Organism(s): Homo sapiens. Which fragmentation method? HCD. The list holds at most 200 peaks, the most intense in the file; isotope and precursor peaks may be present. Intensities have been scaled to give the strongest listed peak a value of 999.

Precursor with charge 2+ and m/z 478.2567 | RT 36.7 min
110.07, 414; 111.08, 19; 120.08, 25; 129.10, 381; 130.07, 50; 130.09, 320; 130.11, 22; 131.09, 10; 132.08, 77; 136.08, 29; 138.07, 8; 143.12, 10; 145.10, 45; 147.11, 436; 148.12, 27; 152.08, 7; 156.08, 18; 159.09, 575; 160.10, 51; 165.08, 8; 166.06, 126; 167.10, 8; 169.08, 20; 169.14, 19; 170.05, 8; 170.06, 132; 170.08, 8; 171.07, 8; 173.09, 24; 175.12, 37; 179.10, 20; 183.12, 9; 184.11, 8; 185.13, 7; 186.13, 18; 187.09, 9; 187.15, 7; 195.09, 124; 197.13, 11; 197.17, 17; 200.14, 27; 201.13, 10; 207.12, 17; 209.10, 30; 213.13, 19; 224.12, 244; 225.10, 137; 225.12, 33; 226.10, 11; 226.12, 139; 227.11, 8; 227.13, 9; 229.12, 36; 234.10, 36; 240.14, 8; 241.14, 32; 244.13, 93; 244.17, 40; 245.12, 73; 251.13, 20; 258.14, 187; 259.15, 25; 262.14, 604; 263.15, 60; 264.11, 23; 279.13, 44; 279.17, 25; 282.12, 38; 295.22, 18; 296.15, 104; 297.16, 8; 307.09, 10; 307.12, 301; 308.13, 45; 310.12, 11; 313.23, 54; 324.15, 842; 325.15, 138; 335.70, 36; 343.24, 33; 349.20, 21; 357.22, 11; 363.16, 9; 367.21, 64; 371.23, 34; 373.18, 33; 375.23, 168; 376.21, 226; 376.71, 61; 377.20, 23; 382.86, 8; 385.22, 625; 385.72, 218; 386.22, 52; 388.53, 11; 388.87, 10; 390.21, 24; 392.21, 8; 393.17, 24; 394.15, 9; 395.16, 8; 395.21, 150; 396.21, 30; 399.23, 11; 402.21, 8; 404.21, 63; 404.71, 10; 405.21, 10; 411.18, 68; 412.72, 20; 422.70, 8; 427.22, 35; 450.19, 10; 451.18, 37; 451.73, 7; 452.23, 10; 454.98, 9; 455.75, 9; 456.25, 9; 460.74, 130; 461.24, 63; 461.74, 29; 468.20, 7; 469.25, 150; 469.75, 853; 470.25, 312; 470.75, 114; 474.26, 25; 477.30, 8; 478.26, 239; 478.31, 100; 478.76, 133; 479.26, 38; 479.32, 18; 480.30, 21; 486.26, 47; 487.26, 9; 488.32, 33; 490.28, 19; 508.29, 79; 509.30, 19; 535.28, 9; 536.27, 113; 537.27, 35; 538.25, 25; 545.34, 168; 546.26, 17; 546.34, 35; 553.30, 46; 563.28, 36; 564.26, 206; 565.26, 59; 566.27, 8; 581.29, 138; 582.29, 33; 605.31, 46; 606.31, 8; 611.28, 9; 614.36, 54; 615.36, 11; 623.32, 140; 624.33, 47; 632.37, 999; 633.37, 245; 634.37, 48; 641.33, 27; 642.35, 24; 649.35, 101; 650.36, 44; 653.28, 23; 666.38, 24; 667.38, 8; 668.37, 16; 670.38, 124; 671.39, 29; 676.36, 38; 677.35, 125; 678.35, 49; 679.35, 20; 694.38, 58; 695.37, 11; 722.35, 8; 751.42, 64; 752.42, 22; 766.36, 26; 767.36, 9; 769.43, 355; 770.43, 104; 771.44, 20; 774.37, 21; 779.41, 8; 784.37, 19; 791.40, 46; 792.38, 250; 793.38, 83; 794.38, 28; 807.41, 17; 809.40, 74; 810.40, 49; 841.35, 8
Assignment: WHSGLIDK
P(correct): 0.99
Modified residues: none
Monoisotopic mass: 954.4923 Da
Bonds covered: 7 of 7
Residues the ladder does not order: none
Assigned peaks:
110.07 imm H
111.08 imm H M+1
129.10 y1-H2O
130.09 y1-NH3
130.11 y1-H2O M+1
131.09 y1-NH3 M+1
147.11 y1
148.12 y1 M+1
159.09 imm W
160.10 imm W M+1
201.13 ID-CO internal
225.10 HS internal
226.10 HS internal M+1
229.12 ID internal
244.13 y2-H2O
245.12 y2-NH3
262.14 y2
263.15 y2 M+1
264.11 HSG-H2O internal
282.12 HSG internal
296.15 a2
297.16 a2 M+1
324.15 b2
325.15 b2 M+1
357.22 y3-H2O
371.23 SGLI internal
375.23 y3
376.21 y7-H2O²⁺
376.71 y7-H2O²⁺ M+1
385.22 y7²⁺
385.72 y7²⁺ M+1
386.22 y7²⁺ M+2
393.17 b3-H2O
395.21 HSGL internal
396.21 HSGL internal M+1
399.23 GLID internal
411.18 b3
450.19 b4-H2O
469.25 p-H2O²⁺
469.75 p-NH3²⁺
470.25 p-NH3²⁺ M+1
470.75 p-NH3²⁺ M+2
478.26 p²⁺
478.76 p²⁺ M+1
488.32 y4
545.34 y5
546.34 y5 M+1
553.30 a5
563.28 b5-H2O
581.29 b5
582.29 b5 M+1
614.36 y6-H2O
615.36 y6-H2O M+1
632.37 y6
633.37 y6 M+1
634.37 y6 M+2
666.38 a6
667.38 a6 M+1
676.36 b6-H2O
694.38 b6
751.42 y7-H2O
752.42 y7-H2O M+1
769.43 y7
770.43 y7 M+1
771.44 y7 M+2
791.40 b7-H2O
809.40 b7